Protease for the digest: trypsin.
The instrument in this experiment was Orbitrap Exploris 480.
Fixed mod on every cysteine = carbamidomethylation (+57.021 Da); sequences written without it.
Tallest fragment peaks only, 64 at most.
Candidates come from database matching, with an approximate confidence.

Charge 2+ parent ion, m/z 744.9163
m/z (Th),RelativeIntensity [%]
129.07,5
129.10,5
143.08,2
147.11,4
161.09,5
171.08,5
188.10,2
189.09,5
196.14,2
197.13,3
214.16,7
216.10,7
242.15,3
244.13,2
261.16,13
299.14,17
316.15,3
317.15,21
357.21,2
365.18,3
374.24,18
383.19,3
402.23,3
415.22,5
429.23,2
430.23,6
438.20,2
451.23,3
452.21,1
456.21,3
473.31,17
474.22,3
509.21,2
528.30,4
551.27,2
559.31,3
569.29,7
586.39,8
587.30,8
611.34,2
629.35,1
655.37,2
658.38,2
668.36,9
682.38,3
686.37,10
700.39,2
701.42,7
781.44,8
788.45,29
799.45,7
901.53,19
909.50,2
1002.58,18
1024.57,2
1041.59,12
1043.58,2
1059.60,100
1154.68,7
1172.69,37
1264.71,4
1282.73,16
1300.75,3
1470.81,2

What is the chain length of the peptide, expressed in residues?
Length: 14 residues.

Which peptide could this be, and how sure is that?
TSQIGTLSDIVLNK
Match confidence: 99%

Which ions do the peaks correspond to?
1059.60 → y(10)
1172.69 → y(11)
788.45 → y(7)
317.15 → b(3)
901.53 → y(8)
374.24 → y(3)
1002.58 → y(9)
473.31 → y(4)
299.14 → b(3)-H2O
1282.73 → y(12)-H2O
261.16 → y(2)
1041.59 → y(10)-H2O
586.39 → y(5)
1154.68 → y(11)-H2O
216.10 → int(SQ)
214.16 → int(QI-CO)
701.42 → y(6)
430.23 → b(4)
161.09 → a(2)
189.09 → b(2)
129.10 → y(1)-H2O
171.08 → b(2)-H2O
415.22 → int(SDIV)
147.11 → y(1)
316.15 → int(LSD)
402.23 → a(4)
242.15 → int(QI)
1300.75 → y(12)
244.13 → y(2)-NH3
357.21 → y(3)-NH3
429.23 → int(LSDI)
188.10 → int(SQ-CO)

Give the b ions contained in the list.
b2, b3 and b4.

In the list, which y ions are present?
y1, y2, y3, y4, y5, y6, y7, y8, y9, y10, y11 and y12.

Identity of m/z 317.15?
m/z: 317.15 | Ion: b(3) | Description: the first 3 residues (TSQ), charge 1+

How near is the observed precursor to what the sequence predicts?
The calculated m/z equals 744.9170; accordingly, the error equals -1.0 ppm.